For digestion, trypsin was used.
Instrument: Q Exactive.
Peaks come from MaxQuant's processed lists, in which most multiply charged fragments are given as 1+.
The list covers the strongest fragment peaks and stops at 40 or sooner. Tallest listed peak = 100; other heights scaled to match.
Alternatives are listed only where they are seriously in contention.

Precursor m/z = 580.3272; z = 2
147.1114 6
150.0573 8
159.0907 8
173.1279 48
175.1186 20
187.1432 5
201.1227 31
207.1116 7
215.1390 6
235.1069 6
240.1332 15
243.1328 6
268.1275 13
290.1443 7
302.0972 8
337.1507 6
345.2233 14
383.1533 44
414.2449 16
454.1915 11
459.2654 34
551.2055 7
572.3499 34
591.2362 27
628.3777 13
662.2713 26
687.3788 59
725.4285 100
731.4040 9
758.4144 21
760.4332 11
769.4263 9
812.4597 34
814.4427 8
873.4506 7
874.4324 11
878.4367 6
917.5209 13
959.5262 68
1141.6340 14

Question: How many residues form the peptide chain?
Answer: 11 residues in total.

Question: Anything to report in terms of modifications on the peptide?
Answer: Nope.

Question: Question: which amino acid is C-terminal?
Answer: Arginine, R.

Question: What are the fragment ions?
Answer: 725.4285 -> y7, 959.5262 -> y9, 173.1279 -> a2, 812.4597 -> y8, 201.1227 -> b2, 175.1186 -> y1, 414.2449 -> y4, 240.1332 -> internal PAA, 628.3777 -> y6, 207.1116 -> internal FS-CO, 235.1069 -> internal FS, 215.1390 -> internal TL, 187.1432 -> internal TL-CO

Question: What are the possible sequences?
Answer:
  TVFSPTLPAAR | very high